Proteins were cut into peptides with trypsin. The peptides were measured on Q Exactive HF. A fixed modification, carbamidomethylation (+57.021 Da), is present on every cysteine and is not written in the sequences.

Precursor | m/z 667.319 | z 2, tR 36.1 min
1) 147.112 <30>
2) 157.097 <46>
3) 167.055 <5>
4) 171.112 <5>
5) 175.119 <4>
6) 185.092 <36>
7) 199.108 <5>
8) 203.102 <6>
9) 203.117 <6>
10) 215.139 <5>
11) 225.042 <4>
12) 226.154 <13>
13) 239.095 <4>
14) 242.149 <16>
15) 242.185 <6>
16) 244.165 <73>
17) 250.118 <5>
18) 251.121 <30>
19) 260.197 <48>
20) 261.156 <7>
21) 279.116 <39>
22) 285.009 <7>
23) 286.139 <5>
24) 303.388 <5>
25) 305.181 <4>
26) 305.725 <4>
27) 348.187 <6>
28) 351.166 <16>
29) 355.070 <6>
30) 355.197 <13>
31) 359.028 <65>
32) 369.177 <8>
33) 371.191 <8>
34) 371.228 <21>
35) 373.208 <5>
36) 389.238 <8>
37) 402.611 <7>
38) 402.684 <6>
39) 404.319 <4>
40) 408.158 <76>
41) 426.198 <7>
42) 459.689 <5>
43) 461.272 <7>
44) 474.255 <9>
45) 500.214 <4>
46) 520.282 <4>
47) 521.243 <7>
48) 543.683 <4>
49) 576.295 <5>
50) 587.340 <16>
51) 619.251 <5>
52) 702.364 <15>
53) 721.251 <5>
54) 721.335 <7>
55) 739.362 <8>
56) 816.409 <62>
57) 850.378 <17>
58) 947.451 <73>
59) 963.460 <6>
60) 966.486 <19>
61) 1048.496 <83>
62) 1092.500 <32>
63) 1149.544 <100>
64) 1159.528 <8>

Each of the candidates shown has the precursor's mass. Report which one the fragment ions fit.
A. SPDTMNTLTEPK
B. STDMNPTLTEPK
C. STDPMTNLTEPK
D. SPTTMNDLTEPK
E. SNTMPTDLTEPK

Option D: SPTTMNDLTEPK.

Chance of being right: 99%
Fragment assignments:
ion	m/z
y10	1149.544
y9	1048.496
y8	947.451
y2	244.165
y7	816.409
a2	157.097
b2	185.092
y1	147.112
y5	587.340
y6	702.364
y2-H2O	226.154
y3-H2O	355.197
y4	474.255
b4-H2O	369.177
int. TT	203.102
int. PT	199.108
int. PT-CO	171.112
int. LT	215.139
y3	373.208
b3	286.139
b5-H2O	500.214